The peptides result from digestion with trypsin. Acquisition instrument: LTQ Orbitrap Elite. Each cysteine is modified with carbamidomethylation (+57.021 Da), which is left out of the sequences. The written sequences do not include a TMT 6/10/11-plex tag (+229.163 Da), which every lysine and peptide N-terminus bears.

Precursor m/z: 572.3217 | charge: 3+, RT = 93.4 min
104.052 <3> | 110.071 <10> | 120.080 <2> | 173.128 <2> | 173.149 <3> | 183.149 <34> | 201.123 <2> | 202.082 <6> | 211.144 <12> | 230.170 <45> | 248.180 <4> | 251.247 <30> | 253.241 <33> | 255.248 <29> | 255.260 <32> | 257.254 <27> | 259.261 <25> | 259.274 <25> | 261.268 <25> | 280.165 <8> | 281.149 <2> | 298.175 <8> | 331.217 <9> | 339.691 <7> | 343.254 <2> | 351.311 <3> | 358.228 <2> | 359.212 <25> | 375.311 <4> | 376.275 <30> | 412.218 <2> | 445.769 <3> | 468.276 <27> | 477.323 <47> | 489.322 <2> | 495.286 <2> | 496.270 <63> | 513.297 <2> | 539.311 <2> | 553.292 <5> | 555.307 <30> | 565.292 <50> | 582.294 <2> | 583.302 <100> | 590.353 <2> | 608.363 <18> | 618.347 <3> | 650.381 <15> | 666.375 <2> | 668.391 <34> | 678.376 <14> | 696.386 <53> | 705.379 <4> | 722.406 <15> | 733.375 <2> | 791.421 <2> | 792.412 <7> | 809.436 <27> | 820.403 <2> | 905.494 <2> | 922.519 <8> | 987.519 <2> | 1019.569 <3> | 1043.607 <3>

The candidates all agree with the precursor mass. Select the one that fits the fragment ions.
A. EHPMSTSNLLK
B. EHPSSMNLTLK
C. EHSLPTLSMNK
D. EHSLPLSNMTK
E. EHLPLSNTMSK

The answer is D, EHSLPLSNMTK. Matched fragment ions of the b and y series: 3 for A, 3 for B, 7 for C, 11 for D and 4 for E.

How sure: 0.99
Identified fragments: y1 = 376.275, y2 = 477.323, y3 = 608.363, y4 = 722.406, y5 = 809.436, y6 = 922.519, y7 = 1019.569, b1 = 359.212, b2 = 496.270, b3 = 583.302, b4 = 696.386, y3-H2O = 590.353, y4-NH3 = 705.379, y5-H2O = 791.421, y5-NH3 = 792.412, y6-NH3 = 905.494, b3-H2O = 565.292, b4-H2O = 678.376, b4-H2O^2 = 339.691, a1 = 331.217, a2 = 468.276, a3 = 555.307, a4 = 668.391, internal SL-CO = 173.128, internal LP-CO = 183.149, internal SL = 201.123, internal SN = 202.082, internal LP = 211.144, internal SLP-H2O = 280.165, internal SLP = 298.175, internal PLSN = 412.218, immonium M = 104.052, immonium H = 110.071, tag ion = 230.170